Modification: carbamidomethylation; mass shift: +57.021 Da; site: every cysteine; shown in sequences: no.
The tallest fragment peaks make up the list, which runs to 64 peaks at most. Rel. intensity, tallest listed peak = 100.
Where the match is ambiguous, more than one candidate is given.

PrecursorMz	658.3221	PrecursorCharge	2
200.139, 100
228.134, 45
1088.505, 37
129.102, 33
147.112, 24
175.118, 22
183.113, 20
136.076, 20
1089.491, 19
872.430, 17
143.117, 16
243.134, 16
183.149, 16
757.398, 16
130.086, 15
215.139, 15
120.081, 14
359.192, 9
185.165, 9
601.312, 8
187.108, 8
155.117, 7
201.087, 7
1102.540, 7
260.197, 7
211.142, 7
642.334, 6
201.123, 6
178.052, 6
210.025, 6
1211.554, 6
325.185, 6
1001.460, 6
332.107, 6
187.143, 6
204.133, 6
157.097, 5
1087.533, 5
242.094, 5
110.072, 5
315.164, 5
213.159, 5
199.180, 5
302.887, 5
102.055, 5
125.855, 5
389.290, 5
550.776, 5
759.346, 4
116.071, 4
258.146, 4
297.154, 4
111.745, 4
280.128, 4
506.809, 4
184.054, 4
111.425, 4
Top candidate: NLSEDVGPDQ(+0.98)LK
Confidence: fairly high
PTMs: deamidation on Q10
Molecular formula: C55H90N14O23
Theoretical neutral mass: 1314.6303 Da
Mass error: -0.5 ppm
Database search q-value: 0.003
Observed mass: 1314.630 Da
What each peak is: E immonium (102.055); y1-H2O (129.102); y1-NH3 (130.086); y1 (147.112); int(VG) (157.097); int(LS-H2O) (183.113); a2 (200.139); int(LS) (201.123); int(Q(+0.98)L-CO) (215.139); b2 (228.134); int(Q(+0.98)L) (243.134); y2 (260.197); b3-H2O (297.154); b3 (315.164); int(SED) (332.107); y5 (601.312); y7 (757.398); y8 (872.430); y9 (1001.460); y10 (1088.505)

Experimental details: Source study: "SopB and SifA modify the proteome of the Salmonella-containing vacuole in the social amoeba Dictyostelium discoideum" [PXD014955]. Organisms in this study: Dictyostelium discoideum and Salmonella enterica subsp. enterica serovar Typhimurium str. 14028S. Vacuole-enriched fractions run on NuPAGE 4-12% gel, each lane cut into 10 slices, reduced, alkylated, in-gel trypsin digestion, C18 desalting; nano-LC (EASY-nLC 1000, 15 cm C18, 30 min gradient) on Q Exactive Plus, DDA top-10 HCD. Sample details: fraction: gel slice 4. Peptides were produced with trypsin as the protease. Dissociation method: HCD.